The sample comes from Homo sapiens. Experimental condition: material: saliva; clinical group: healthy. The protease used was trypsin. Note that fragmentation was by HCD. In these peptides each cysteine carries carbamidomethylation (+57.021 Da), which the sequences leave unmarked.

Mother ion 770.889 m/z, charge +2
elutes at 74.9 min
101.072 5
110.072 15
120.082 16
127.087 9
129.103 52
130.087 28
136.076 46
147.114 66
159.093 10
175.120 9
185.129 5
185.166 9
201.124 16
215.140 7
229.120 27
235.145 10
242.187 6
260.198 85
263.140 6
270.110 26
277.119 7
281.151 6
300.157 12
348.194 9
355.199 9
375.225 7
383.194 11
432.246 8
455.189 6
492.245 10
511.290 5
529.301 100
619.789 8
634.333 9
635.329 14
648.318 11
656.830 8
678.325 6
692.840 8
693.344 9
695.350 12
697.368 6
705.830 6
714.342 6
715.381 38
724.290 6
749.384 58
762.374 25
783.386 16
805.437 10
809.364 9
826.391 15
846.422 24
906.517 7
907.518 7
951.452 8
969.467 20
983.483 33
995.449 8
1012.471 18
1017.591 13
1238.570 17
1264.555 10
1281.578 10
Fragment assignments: y1 +K (147.114); y2 +I (260.198); y3 +D (375.225); y4 +G (432.246); y5 +P (529.301); y6 +W (715.381); y7 +M (846.422); y8 +H (983.483); y8++ (492.245); y11++ +ASK (635.329); y12++ +D (692.840); b6 (695.350); b7 +M (826.391); b8 +W (1012.471); b11 +PGD (1281.578); y1-NH3 (130.087); y2-H2O (242.187); y5-H2O (511.290); y6-H2O (697.368); b6-NH3 (678.325); b7-NH3 (809.364); b8-NH3 (995.449); b11-NH3 (1264.555); a1 (129.103); prec-NH3++ (762.374); int(DI-CO) (201.124); int(DI) (229.120); int(PGD) (270.110); int(PGDI) (383.194); int(HMW) (455.189); immonium H (110.072); immonium W (159.093); y12++ M+1 (693.344)
What it could be:
* (carb)-IDASKHMWPGDIK: toss-up
* (carb)-LDASKHMWPGDIK: toss-up
* IDASK(carb)HMWPGDIK: long shot